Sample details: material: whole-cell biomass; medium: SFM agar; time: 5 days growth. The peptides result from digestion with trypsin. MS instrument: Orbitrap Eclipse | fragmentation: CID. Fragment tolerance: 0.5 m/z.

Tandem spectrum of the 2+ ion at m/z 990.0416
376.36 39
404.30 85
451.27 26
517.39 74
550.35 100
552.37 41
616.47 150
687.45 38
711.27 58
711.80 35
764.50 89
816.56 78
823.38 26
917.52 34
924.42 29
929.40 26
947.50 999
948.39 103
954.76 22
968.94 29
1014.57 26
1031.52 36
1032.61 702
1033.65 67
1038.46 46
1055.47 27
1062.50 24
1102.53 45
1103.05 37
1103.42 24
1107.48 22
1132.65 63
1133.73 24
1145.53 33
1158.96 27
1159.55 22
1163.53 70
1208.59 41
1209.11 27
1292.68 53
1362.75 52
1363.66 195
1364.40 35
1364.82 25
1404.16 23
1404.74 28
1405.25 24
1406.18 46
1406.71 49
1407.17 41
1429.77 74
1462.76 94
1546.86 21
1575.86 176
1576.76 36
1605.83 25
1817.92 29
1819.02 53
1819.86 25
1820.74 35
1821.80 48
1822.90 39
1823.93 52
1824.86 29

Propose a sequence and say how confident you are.
(+304.21)-VLVAETDPAGGDLVYR
Probability correct: 99%

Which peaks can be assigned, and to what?
550.35 y4, 947.50 y9, 1062.50 y10, 1163.53 y11, 1292.68 y12, 1363.66 y13, 1462.76 y14, 1575.86 y15, 404.30 b1, 517.39 b2, 616.47 b3, 687.45 b4, 816.56 b5, 917.52 b6, 1032.61 b7, 1429.77 b12, 1145.53 y11-H2O, 1014.57 b7-H2O, 376.36 a1, 948.39 y9 M+1, 1033.65 b7 M+1, 1576.76 y15 M+1